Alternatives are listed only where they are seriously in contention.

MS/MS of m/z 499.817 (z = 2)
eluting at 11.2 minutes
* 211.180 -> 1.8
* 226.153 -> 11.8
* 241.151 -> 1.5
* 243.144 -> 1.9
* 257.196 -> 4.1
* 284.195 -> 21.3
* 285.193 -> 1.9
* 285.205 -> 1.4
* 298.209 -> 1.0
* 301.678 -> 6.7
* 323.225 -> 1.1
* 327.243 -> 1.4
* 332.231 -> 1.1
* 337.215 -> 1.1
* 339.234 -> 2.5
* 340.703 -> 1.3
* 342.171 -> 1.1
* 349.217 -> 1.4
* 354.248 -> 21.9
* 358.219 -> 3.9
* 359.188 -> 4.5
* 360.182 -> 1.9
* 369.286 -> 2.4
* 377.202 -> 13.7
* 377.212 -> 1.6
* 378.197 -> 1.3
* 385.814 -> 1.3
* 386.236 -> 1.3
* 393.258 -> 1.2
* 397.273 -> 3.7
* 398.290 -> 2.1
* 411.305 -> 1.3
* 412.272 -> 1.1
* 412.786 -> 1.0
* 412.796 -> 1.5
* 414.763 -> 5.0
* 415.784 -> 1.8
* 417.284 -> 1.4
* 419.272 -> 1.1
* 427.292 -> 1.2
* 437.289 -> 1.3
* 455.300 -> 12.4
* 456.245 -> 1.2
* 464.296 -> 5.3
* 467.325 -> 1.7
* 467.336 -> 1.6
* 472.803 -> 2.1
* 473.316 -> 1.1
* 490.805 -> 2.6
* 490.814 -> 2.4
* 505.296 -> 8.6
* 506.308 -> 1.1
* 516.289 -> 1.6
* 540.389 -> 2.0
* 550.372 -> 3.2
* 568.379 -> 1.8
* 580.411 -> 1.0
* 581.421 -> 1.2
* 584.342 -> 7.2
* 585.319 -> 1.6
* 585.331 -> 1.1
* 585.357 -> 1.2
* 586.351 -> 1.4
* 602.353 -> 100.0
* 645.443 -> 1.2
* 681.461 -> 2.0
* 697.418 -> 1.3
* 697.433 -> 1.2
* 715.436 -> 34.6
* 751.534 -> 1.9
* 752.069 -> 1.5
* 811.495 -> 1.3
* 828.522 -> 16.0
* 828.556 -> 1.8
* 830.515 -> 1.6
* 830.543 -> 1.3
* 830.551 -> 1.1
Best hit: AVLLPKKTE - 99%
Calculated monoisotopic mass: 997.6172 Da; Explained intensity: 79%; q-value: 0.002; Measured neutral mass: 997.619 Da; Residues the ladder does not order: K7-E9
Marked peaks:
* 377.202 = y3
* 505.296 = y4
* 602.353 = y5
* 301.678 = y5^2
* 715.436 = y6
* 358.219 = y6^2
* 828.522 = y7
* 414.763 = y7^2
* 464.296 = y8^2
* 284.195 = b3
* 397.273 = b4
* 359.188 = y3-H2O
* 360.182 = y3-NH3
* 584.342 = y5-H2O
* 585.319 = y5-NH3
* 697.418 = y6-H2O
* 349.217 = y6-H2O^2
* 811.495 = y7-NH3
* 455.300 = y8-H2O^2
* 417.284 = b8-H2O^2
* 369.286 = a4
* 490.814 = precursor-H2O^2
* 226.153 = internal PK
* 257.196 = internal KK
* 354.248 = internal PKK

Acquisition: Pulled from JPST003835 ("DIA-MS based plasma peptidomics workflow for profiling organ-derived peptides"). In terms of species, the sample is from Mus musculus. Sample details: material: cerebellum; extract: endogenous peptide extract. No enzymatic digestion preceded the measurement of these peptides. The mass spectrometer used for acquisition was timsTOF HT.